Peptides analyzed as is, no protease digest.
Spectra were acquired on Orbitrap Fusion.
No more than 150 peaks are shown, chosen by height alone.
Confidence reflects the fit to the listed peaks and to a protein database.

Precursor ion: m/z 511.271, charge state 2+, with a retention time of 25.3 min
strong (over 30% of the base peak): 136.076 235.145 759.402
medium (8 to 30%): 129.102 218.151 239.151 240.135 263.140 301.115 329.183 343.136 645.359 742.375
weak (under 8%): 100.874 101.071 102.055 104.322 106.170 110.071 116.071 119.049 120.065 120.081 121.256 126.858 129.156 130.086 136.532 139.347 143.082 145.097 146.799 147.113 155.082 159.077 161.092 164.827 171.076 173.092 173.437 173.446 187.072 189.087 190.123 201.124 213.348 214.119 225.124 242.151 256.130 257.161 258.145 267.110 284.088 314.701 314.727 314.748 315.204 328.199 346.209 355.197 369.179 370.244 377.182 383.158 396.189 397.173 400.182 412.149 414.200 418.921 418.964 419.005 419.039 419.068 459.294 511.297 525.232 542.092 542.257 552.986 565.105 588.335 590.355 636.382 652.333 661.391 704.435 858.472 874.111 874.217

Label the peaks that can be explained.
[(218.15, "y(2) +KA"), (346.21, "y(3) +Q"), (459.29, "y(4) +I"), (588.34, "y(5) +E"), (645.36, "y(6) +G"), (759.40, "y(7) +N"), (858.47, "y(8) +V"), (263.14, "b(2) +YV"), (377.18, "b(3) +N"), (201.12, "y(2)-NH3"), (328.20, "y(3)-H2O"), (329.18, "y(3)-NH3"), (742.38, "y(7)-NH3"), (235.15, "a(2)"), (159.08, "int GE-CO"), (187.07, "int GE"), (214.12, "int VN"), (242.15, "int IQ"), (257.16, "int QK"), (301.12, "int NGE"), (370.24, "int IQK"), (400.18, "int VNGE"), (414.20, "int NGEI"), (101.07, "imm(Q)"), (102.06, "imm(E)"), (136.08, "imm(Y)")]

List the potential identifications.
YVNGEIQKA [secure, 99%]

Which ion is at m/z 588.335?
That's y(5) at m/z 588.335, in other words the last 5 residues (EIQKA), charge 1+.

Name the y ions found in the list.
y2, y3, y4, y5, y6, y7 and y8.

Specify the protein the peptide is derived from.
Interferon-induced 35 kDa protein (IFI35, P80217), residues 214 to 222.

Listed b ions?
b2 and b3.